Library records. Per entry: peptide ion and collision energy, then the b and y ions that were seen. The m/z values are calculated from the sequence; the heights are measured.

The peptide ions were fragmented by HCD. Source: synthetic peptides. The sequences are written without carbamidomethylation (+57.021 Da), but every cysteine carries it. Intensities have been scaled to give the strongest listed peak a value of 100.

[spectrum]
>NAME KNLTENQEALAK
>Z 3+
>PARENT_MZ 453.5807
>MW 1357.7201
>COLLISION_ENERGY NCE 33
MZ|relative abundance|ion
147.113|76|y1
218.150|100|y2
243.145|13|b2
331.234|52|y3
350.685|5|b6^2
356.229|29|b3
387.211|2|y7^2
402.271|67|y4
414.714|5|b7^2
457.277|25|b4
502.256|3|y9^2
531.314|43|y5
586.320|30|b5
659.372|8|y6
773.415|3|y7
828.421|5|b7

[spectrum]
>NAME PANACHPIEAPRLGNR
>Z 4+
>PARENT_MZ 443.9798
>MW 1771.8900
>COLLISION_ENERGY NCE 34
MZ|relative abundance|ion
169.097|20|b2
175.119|26|y1
283.140|8|b3
354.177|3|b4
374.884|7|y10^3
392.233|16|y7^2
420.570|5|y11^3
456.754|20|y8^2
473.914|3|y12^3
497.593|6|y13^3
513.296|23|y9^2
535.607|6|y14^3
559.286|11|y15^3
561.823|100|y10^2
630.352|27|y11^2
710.367|10|y12^2
745.886|4|y13^2

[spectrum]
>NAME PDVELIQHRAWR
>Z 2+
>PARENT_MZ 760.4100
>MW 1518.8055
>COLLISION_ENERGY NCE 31
MZ|relative abundance|ion
175.119|18|y1
213.087|13|b2
312.155|8|b3
361.198|3|y2
427.231|1|y6^2
432.235|8|y3
441.198|10|b4
483.773|2|y7^2
540.315|17|y8^2
544.796|1|b9^2
554.282|11|b5
580.315|1|b10^2
588.336|2|y4
604.836|2|y9^2
654.370|100|y10^2
667.366|3|b6
673.354|1|b11^2
711.884|4|y11^2
725.395|4|y5
795.425|2|b7
853.454|3|y6
932.484|2|b8
966.538|2|y7
1079.622|1|y8
1088.585|2|b9
1159.622|1|b10
1208.665|1|y9
1345.701|5|b11

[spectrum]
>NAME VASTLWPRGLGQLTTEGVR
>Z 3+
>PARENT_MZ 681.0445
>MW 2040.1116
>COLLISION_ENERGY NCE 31
MZ|relative abundance|ion
171.113|33|b2
175.119|15|y1
258.145|5|b3
331.209|7|y3
359.193|3|b4
460.251|3|y4
561.299|8|y5
662.347|25|y6
692.389|79|y13^2
775.431|11|y7
785.428|96|y14^2
841.970|37|y15^2
884.473|4|b17^2
892.494|21|y16^2
936.010|100|y17^2
960.511|5|y9
971.529|37|y18^2

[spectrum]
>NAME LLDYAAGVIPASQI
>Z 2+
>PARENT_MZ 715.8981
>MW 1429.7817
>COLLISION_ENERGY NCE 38
MZ|relative abundance|ion
132.102|9|y1
227.175|21|b2
260.160|19|y2
342.202|40|b3
347.193|21|y3
505.266|4|b4
515.282|100|y5
576.303|10|b5
628.366|22|y6
647.340|7|b6
704.361|25|b7
803.430|23|b8
916.514|4|b9

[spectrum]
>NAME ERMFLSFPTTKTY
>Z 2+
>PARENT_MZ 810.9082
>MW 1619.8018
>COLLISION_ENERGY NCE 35
MZ|relative abundance|ion
182.081|14|y1
283.129|18|y2
286.151|9|b2
382.692|2|b6^2
411.224|20|y3
417.191|4|b3
456.226|3|b7^2
504.752|2|b8^2
512.271|7|y4
555.276|1|b9^2
564.260|9|b4
613.319|1|y5
669.847|1|b11^2
677.344|19|b5
710.372|12|y6
720.371|39|b12^2
764.376|40|b6
857.440|2|y7
911.444|100|b7
944.472|1|y8
1008.497|2|b8
1109.545|28|b9
1210.593|25|b10
1338.688|18|b11

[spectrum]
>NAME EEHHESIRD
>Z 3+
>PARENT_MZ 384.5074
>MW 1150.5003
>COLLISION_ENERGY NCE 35
MZ|relative abundance|ion
134.045|4|y1
267.109|42|b4^2
290.146|44|y2
378.685|40|y6^2
396.151|5|b3
403.230|37|y3
447.215|11|y7^2
490.262|100|y4
619.305|79|y5
756.363|45|y6